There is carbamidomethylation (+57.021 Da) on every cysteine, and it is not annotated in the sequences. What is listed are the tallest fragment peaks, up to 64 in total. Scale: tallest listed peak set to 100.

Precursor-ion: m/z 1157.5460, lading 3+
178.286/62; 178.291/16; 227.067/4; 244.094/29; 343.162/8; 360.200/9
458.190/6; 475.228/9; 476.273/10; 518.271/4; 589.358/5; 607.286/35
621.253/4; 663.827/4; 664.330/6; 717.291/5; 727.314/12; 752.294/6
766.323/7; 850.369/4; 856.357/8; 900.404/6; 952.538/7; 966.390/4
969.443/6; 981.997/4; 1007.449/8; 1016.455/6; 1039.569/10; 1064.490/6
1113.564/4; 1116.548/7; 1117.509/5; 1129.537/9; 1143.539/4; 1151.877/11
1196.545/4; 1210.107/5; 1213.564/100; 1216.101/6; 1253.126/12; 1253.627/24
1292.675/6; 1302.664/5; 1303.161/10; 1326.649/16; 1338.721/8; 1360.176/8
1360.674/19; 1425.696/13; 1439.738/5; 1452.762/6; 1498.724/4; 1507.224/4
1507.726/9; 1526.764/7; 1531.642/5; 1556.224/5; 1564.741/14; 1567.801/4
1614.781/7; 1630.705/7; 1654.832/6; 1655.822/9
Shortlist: not identified
Measured neutral mass: 3469.616 Da

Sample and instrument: This sample is of Escherichia coli origin. The sample: fraction: peptide SEC fraction 6. Protease: trypsin. Measured on Orbitrap Fusion Lumos (HCD).